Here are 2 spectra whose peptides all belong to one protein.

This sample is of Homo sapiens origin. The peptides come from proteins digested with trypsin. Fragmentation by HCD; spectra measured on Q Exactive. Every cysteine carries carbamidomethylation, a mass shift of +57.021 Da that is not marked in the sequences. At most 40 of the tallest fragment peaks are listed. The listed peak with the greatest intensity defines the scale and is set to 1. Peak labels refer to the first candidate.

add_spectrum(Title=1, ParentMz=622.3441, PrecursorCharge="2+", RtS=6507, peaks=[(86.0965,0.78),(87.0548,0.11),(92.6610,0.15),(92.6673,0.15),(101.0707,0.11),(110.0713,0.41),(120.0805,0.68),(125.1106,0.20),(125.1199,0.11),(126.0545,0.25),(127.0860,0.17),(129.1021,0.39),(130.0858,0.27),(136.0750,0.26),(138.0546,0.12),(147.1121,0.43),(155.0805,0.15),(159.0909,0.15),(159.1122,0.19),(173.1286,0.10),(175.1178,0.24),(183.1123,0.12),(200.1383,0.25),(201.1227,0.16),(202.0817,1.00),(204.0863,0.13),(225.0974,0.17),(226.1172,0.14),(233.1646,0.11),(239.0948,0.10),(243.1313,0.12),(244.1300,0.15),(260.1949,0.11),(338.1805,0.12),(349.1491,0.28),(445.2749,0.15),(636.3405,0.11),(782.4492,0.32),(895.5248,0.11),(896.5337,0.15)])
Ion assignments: y(1) +K at 147.1121; y(2) +I at 260.1949; y(4) +AN at 445.2749; y(7) +SHL at 782.4492; y(8) +I at 895.5248; b(2) +SN at 202.0817; b(3) +F at 349.1491; y(1)-H2O at 129.1021; y(1)-NH3 at 130.0858; int(IS-CO) at 173.1286; int(IS-H2O) at 183.1123; int(IS) at 201.1227; int(SH) at 225.0974; int(ISH) at 338.1805; imm. L/I at 86.0965; imm. N at 87.0548; imm. H at 110.0713; imm. F at 120.0805
Suggested sequence: SNFISHLANIK, 0.99

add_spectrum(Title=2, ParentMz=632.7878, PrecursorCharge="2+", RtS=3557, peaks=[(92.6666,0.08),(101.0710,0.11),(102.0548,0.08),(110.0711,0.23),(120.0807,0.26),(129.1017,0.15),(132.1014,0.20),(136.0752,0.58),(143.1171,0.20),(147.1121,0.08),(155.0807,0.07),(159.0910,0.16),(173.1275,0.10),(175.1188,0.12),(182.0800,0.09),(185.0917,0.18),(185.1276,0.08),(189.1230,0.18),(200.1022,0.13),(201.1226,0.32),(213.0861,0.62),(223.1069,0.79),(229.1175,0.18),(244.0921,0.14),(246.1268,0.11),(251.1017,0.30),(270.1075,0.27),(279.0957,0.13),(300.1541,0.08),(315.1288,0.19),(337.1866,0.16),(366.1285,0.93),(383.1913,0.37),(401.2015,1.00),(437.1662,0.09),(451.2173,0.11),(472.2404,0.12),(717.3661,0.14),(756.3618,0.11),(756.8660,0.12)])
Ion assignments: y(1) +L at 132.1014; y(2) +G at 189.1230; y(4) +PD at 401.2015; y(5) +A at 472.2404; b(2) +SY at 251.1017; b(3) +D at 366.1285; y(4)-H2O at 383.1913; a(2) at 223.1069; int(PD-CO) at 185.0917; int(IA) at 185.1276; int(AQ) at 200.1022; int(DI-CO) at 201.1226; int(PD) at 213.0861; int(DI) at 229.1175; int(QD) at 244.0921; int(PDG) at 270.1075; int(YD) at 279.0957; int(DIA) at 300.1541; int(AQD) at 315.1288; imm. Q at 101.0710; imm. Y at 136.0752
Suggested sequence: SYDIAQDAPDGL, 0.99

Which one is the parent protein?
Carbonic anhydrase 6 (CA6, P23280).

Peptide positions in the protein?
SYDIAQDAPDGL (148-159), SNFISHLANIK (178-188).

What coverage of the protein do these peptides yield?
23 out of 308 residues (7%).